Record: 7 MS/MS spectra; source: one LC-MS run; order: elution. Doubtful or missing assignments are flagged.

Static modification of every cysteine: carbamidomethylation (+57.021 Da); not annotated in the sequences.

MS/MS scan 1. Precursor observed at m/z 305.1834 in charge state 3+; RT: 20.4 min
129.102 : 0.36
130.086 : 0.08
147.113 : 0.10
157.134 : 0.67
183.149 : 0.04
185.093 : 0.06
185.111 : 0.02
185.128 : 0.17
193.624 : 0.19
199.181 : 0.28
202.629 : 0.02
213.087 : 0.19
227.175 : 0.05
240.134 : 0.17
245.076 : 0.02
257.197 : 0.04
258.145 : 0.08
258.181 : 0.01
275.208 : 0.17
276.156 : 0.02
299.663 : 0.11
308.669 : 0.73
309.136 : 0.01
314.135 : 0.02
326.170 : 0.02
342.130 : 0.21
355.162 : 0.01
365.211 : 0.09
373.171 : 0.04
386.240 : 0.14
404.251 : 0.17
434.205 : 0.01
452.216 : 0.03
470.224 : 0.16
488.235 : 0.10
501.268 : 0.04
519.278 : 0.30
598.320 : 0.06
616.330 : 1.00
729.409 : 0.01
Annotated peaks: y5 (616.330) | y5++ (308.669) | a2 (157.134) | y1-H2O (129.102) | y4 (519.278) | internal LL-CO (199.181) | internal PDE (342.130) | internal PD (213.087) | y3-H2O++ (193.624) | y3 (404.251) | y2 (275.208) | b2 (185.128) | internal EK-H2O (240.134) | internal PDEK (470.224) | y3-H2O (386.240) | y5-H2O++ (299.663) | y1 (147.113) | y6++ (365.211) | internal EK (258.145) | y1-NH3 (130.086) | y5-H2O (598.320) | internal PD-CO (185.093) | internal LL (227.175) | y2-H2O (257.197) | internal DEK (373.171) | y4-H2O (501.268) | internal LPD (326.170) | internal DE (245.076) | y3++ (202.629) | internal DEK-H2O (355.162) | y2-NH3 (258.181) | y6 (729.409)
Suggested sequence: ALLPDEKK, confident, 99%

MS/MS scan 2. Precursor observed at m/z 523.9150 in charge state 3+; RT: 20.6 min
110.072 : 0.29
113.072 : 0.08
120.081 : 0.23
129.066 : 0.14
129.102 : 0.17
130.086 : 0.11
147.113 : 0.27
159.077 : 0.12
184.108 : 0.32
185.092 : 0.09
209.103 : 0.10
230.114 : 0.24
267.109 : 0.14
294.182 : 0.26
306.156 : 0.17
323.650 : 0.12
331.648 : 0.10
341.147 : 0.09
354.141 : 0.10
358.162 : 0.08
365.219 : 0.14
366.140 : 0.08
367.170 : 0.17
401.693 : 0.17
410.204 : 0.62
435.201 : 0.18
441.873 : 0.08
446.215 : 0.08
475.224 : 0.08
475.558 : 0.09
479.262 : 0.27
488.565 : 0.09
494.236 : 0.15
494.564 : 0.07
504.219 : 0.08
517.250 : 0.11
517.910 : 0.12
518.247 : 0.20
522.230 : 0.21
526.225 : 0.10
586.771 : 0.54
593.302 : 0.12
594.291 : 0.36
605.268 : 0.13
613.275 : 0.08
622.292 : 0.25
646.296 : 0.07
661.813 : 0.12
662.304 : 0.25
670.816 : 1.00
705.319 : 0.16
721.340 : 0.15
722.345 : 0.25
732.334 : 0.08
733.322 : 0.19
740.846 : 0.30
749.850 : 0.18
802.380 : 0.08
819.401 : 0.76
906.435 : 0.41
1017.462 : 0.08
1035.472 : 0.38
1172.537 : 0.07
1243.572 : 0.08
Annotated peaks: y12++ (670.816) | y7 (819.401) | y7++ (410.204) | y10++ (586.771) | y8 (906.435) | y9 (1035.472) | y5 (594.291) | y14-H2O++ (740.846) | imm. H (110.072) | y4 (479.262) | y1 (147.113) | y2 (294.182) | y6 (722.345) | y12-NH3++ (662.304) | y11++ (622.292) | b3 (230.114) | imm. F (120.081) | internal PAHES (522.230) | y9++ (518.247) | b8-H2O (733.322) | internal PAHE (435.201) | y14++ (749.850) | internal PAH (306.156) | y1-H2O (129.102) | y7-NH3++ (401.693) | b8-H2O++ (367.170) | y6-NH3 (705.319) | y13++ (721.340) | b2 (129.066) | y3 (365.219) | internal HE (267.109) | precursor-H2O+++ (517.910) | y12-H2O++ (661.813) | b7-H2O++ (323.650) | internal GT (159.077) | y1-NH3 (130.086) | b6-H2O (517.250) | internal AH (209.103) | internal PQN(deam)NA (526.225) | internal HES (354.141) | internal SP (185.092) | internal PQN(deam) (341.147) | y7-NH3 (802.380) | y9-H2O (1017.462) | y11 (1243.572) | b7-H2O (646.296) | y10 (1172.537)
Suggested sequence: AGTPAHESPQN(deam)NAFK, leaning, 80%; alternatively AGTPAHESPQ(deam)NNAFK, doubtful, 10%; alternatively AGTPAHESPQNN(deam)AFK, doubtful, 5%
The fragments leave the site open.

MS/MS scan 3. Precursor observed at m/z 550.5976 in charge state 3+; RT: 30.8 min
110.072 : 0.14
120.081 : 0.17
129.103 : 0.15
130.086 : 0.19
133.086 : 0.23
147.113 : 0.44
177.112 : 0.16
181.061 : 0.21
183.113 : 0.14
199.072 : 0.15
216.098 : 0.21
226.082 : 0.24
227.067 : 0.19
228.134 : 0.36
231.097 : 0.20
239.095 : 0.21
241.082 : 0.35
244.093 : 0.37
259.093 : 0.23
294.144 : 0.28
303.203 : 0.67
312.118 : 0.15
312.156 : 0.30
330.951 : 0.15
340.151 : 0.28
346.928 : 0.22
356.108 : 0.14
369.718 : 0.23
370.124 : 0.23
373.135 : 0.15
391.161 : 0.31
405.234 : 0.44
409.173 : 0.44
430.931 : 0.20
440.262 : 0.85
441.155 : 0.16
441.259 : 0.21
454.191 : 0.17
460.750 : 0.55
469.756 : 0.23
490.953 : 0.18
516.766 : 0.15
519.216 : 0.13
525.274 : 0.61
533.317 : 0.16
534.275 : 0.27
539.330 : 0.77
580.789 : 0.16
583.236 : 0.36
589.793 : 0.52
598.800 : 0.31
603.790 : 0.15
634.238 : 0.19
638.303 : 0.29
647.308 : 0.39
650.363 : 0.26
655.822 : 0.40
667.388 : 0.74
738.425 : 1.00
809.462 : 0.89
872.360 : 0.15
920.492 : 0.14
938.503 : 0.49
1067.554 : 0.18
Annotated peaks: y7 (738.425) | y8 (809.462) | y4 (440.262) | y5 (539.330) | y6 (667.388) | y3 (303.203) | y10-H2O++ (525.274) | y9-H2O++ (460.750) | y11-H2O++ (589.793) | y9 (938.503) | y1 (147.113) | y8++ (405.234) | y12++ (655.822) | y12-NH3++ (647.308) | internal NE (244.093) | b5 (583.236) | internal LN (228.134) | internal EE-H2O (241.082) | y11++ (598.800) | a3 (312.156) | b3 (340.151) | y10++ (534.275) | y6-NH3 (650.363) | internal NE-H2O (226.082) | y7++ (369.718) | y9++ (469.756) | internal EE (259.093) | internal NE-CO (216.098) | internal EE-CO (231.097) | b2 (227.067) | y1-NH3 (130.086) | y10 (1067.554) | b4 (454.191) | a2 (199.072) | internal NEE (373.135) | y1-H2O (129.103) | imm. H (110.072) | y9-H2O (920.492)
Suggested sequence: (pyro)-QDLNEEEAAQVHGVK, confident, 99%

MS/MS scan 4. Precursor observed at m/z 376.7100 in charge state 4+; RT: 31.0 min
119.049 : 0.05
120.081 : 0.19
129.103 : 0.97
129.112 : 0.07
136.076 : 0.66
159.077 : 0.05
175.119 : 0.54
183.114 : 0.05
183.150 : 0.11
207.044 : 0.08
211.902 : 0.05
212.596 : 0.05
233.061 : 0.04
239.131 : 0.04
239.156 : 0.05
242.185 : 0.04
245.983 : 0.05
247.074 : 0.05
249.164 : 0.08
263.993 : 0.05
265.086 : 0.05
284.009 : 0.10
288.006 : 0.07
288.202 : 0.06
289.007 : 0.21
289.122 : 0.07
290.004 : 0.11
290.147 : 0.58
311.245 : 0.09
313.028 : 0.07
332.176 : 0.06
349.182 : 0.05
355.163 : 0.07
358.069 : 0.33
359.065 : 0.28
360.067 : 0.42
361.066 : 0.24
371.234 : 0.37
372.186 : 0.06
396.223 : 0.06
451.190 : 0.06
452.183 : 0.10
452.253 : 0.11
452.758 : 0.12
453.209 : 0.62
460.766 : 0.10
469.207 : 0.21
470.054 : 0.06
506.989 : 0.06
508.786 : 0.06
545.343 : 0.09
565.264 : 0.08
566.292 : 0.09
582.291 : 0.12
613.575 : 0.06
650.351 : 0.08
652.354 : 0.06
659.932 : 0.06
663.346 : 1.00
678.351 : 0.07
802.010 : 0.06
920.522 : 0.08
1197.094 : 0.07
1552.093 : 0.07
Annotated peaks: y5 (663.346) | imm. Y (136.076) | y3 (453.209) | y2 (290.147) | y1 (175.119) | b4-H2O (469.207) | b5-H2O (582.291) | b8-H2O++ (460.766) | y4 (566.292) | b8-H2O (920.522) | b3-H2O (355.163) | y5++ (332.176) | y6++ (396.223) | internal IK (242.185)
Suggested sequence: Q(deam)DKNLIKPLYDR, leaning, 70%; alternatively QDKN(deam)LIKPLYDR, doubtful, 30%
The fragments leave the site open.

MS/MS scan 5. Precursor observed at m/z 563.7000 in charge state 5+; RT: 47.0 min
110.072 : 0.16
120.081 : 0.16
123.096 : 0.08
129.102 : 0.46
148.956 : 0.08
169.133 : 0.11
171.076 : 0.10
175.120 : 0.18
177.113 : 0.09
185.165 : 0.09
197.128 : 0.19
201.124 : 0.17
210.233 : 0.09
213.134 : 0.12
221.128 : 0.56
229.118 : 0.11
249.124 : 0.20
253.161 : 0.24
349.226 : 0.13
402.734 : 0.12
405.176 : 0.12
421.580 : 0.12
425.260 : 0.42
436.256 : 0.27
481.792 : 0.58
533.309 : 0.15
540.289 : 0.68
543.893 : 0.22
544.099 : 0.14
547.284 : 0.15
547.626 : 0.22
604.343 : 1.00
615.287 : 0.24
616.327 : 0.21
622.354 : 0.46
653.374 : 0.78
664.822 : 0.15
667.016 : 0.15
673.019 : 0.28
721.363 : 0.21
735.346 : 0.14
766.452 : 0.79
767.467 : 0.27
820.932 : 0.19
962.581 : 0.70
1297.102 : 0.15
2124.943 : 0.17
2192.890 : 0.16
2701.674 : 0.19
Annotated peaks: b6-H2O (604.343) | y6 (766.452) | y5 (653.374) | y8 (962.581) | y4 (540.289) | y8++ (481.792) | b6 (622.354) | y3 (425.260) | b4-H2O (436.256) | b20+++ (721.363) | internal PV (197.128) | y1 (175.120) | a2 (201.124) | imm. H (110.072) | b5-H2O (533.309) | y3++ (213.134) | b8-H2O++ (402.734) | internal PV-CO (169.133) | b2 (229.118)
Suggested sequence: EVKPPALSM(ox)SNLHEATMPVLLDHLR, tentative, 50%; alternatively EVKPPALSMSNLHEATM(ox)PVLLDHLR, tentative, 40%
The fragments leave the site open.

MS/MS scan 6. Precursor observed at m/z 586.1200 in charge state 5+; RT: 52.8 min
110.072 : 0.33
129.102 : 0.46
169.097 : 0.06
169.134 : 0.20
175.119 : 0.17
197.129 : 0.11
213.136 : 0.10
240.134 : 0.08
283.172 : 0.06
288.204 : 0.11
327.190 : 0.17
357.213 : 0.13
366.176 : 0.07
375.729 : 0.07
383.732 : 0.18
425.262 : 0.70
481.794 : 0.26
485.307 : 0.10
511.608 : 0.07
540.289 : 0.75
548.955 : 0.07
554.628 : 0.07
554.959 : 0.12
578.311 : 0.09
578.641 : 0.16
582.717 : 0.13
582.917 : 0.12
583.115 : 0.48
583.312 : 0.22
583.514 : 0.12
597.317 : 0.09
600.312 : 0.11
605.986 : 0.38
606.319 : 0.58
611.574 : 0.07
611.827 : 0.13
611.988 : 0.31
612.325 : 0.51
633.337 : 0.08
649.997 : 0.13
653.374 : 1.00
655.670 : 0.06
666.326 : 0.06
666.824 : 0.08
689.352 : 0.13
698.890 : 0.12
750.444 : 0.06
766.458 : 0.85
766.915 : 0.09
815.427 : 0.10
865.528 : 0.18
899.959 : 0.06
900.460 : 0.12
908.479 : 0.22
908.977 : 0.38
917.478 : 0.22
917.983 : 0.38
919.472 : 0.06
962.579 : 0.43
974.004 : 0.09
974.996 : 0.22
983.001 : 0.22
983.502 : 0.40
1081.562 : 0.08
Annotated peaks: y5 (653.374) | y6 (766.458) | y4 (540.289) | y3 (425.262) | b17+++ iso1 (612.325) | y8 (962.579) | b18++ iso1 (983.502) | b17-NH3++ (908.977) | b17++ iso1 (917.983) | imm. H (110.072) | b17+++ (611.988) | y8++ (481.794) | b17-H2O++ (908.479) | b18++ (983.001) | b17++ (917.478) | internal PV-CO (169.134) | y7 (865.528) | y6++ (383.732) | y5++ (327.190) | y1 (175.119) | b16+++ iso1 (578.641) | b3 (357.213) | precursor-NH3^5 (582.717) | precursor-NH3^5 iso1 (582.917) | b15+++ iso1 (554.959) | y2 (288.204) | internal PV (197.129) | y3++ (213.136) | b4 (485.307) | b18-H2O++ (974.004) | b16+++ (578.311) | b14++ (766.915) | b12-NH3++ (633.337) | b2-H2O (240.134) | b15+++ (554.628) | b7++ (375.729) | b14+++ (511.608) | internal LDH (366.176) | b18+++ (655.670) | b5-NH3++ (283.172) | b7 (750.444) | internal PA (169.097)
Suggested sequence: KEVKPPALSMSNLHEATMPVLLDHLR, confident, 99%

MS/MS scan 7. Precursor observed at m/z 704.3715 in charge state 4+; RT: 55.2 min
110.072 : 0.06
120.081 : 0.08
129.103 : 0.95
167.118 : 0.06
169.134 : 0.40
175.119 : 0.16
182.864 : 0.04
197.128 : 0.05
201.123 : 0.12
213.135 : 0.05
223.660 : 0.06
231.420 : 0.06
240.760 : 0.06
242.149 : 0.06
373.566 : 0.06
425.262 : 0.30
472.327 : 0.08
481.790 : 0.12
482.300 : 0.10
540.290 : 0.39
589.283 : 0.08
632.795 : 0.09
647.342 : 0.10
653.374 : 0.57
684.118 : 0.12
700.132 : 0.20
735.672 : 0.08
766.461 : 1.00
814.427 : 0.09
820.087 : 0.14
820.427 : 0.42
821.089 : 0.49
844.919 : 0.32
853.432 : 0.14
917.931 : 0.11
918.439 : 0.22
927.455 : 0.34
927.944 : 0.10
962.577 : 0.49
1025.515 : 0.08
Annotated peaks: y6 (766.461) | y5 (653.374) | y8 (962.577) | internal PV-CO (169.134) | y4 (540.290) | b16-NH3++ (844.919) | y3 (425.262) | b17-NH3++ (918.439) | y1 (175.119) | y22+++ (820.087) | b16++ (853.432) | y8++ (481.790) | a2 (201.123) | y23++++ (647.342) | imm. H (110.072) | internal PV (197.128) | y3++ (213.135)
Suggested sequence: EVKPPALSMSNLHEATM(ox)PVLLDHLR, leaning, 80%; alternatively EVKPPALSM(ox)SNLHEATMPVLLDHLR, doubtful, 10%
The fragments leave the site open.

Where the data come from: Species of origin: Homo sapiens. Proteolysis was carried out with trypsin. Peptides were fragmented with HCD.